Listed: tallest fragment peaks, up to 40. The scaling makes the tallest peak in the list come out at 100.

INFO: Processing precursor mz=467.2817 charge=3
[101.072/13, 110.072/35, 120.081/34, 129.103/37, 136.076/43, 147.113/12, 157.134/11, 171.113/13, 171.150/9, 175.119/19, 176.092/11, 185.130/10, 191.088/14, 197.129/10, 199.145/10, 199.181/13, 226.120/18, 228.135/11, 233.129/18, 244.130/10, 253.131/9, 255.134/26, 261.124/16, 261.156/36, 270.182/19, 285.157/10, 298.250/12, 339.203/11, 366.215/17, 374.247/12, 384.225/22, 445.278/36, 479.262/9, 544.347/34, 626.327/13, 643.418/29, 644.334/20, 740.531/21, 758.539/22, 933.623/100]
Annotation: a1 101.072 | y1-H2O 129.103 | imm Y 136.076 | y1 147.113 | b2 228.135 | y2-NH3 244.130 | y2 261.156 | int(VVA) 270.182 | b3 285.157 | b4-H2O 366.215 | b4 384.225 | y4 445.278 | y5 544.347 | b6-H2O 626.327 | y6 643.418
Call: QVGVPYIVVALNK
Probability correct: 0.99
Modified residues: none | Mass error: -0.2 ppm | Explained intensity: 41% | Bonds covered: 8 of 12 | Protein: Elongation factor Tu (tuf2, A0ABY3Z539) | Protein positions: 127-139 | Species: Streptomyces rimosus | Residues whose order the peaks leave open: Q1-V2, P5-I7, A10-L11

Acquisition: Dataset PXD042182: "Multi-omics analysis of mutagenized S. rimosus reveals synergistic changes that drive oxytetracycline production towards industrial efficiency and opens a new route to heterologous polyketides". The analysed material came from Streptomyces rimosus subsp. rimosus. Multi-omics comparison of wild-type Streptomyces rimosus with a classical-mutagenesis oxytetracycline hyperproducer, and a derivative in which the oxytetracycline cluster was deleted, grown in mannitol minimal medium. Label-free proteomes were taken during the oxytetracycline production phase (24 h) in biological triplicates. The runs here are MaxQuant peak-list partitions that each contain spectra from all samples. Recorded for this sample: material: cells. The protein sample was treated with trypsin for digestion. Measured on Q Exactive HF. Fragment peaks have been charge-reduced to 1+ wherever their charge could be determined.